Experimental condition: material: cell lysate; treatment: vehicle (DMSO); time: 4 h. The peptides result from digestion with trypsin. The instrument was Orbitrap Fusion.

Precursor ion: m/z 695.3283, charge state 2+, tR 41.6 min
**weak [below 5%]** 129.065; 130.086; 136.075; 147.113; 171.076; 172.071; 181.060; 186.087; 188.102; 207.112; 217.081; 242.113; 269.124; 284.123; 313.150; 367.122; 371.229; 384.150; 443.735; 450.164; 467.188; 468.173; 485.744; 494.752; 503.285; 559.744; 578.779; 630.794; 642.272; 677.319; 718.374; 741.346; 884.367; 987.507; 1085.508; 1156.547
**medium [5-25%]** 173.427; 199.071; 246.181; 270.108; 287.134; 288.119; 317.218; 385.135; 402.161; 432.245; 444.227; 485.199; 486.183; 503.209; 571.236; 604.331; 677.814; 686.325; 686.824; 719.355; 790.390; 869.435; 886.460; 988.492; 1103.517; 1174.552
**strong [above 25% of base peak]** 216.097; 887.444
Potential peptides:
1. TNADTPADTAN[Deamidated]AVK [almost certain, 99%]
Theoretical neutral mass: 1388.6420 Da
Error: +0.1 ppm
Share of listed intensity explained: 83%
Backbone bonds with an ion: 12 of 13
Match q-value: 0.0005
Organism: [Clostridium] asparagiforme
Stretches of unproven order: T1-N2
Marked peaks:
- 130.086: y1-NH3
- 147.113: y1
- 186.087: internal NA
- 188.102: a2
- 199.071: b2-NH3
- 216.097: b2
- 217.081: internal DT
- 246.181: y2
- 269.124: b3-H2O
- 270.108: b3-NH3
- 284.123: internal PAD
- 287.134: b3
- 288.119: internal ADT
- 317.218: y3
- 384.150: b4-H2O
- 385.135: b4-NH3
- 402.161: b4
- 432.245: y4
- 444.227: y9++
- 485.199: b5-H2O
- 485.744: y10-H2O++
- 486.183: b5-NH3
- 494.752: y10++
- 503.209: b5
- 503.285: y5
- 571.236: internal PADTAN[Deamidated]
- 578.779: y12-H2O++
- 604.331: y6
- 686.325: prec-H2O++
- 686.824: prec-H2O++ isotope
- 719.355: y7
- 790.390: y8
- 869.435: y9-H2O
- 887.444: y9
- 988.492: y10
- 1085.508: y11-H2O
- 1103.517: y11
- 1156.547: y12-H2O
- 1174.552: y12